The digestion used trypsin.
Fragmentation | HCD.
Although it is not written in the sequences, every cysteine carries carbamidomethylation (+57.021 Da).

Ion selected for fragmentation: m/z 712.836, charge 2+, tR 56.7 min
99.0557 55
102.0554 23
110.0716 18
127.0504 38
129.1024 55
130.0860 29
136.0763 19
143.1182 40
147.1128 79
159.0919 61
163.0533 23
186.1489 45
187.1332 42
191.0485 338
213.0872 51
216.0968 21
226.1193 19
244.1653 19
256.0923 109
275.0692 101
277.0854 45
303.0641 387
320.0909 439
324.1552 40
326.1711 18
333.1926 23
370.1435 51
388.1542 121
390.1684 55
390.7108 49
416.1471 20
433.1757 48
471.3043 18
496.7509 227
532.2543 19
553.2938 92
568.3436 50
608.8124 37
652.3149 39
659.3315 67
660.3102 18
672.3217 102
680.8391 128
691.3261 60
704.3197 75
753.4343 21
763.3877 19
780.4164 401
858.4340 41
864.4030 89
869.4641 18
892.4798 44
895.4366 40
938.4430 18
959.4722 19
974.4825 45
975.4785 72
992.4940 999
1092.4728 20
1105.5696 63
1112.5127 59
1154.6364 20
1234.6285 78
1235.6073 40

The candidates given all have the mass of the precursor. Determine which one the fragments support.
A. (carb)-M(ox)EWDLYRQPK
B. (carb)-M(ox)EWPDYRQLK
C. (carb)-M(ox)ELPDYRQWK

C, that is, (carb)-M(ox)ELPDYRQWK. b and y ions matched: 7 for A, 6 for B and 14 for C.

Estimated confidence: 99%
Ions assigned: 992.4940 is y(7), 320.0909 is b(2), 780.4164 is y(5), 191.0485 is b(1), 496.7509 is y(7)^2+, 680.8391 is precursor-CH4SO^2+, 256.0923 is b(2)-CH4SO, 553.2938 is y(8)^2+, 147.1128 is y(1), 1234.6285 is y(9), 704.3197 is precursor-NH3^2+, 1105.5696 is y(8), 159.0919 is Imm-W, 129.1024 is y(1)-H2O, 213.0872 is int(PD), 390.7108 is y(5)^2+, 433.1757 is b(3), 974.4825 is y(7)-H2O, 895.4366 is y(6), 608.8124 is y(9)-H2O^2+, 130.0860 is y(1)-NH3, 102.0554 is Imm-E, 163.0533 is a(1), 333.1926 is y(2), 1092.4728 is b(8), 136.0763 is Imm-Y, 532.2543 is int(PDYR), 763.3877 is y(5)-NH3, 660.3102 is int(PDYRQ), 326.1711 is int(LPD)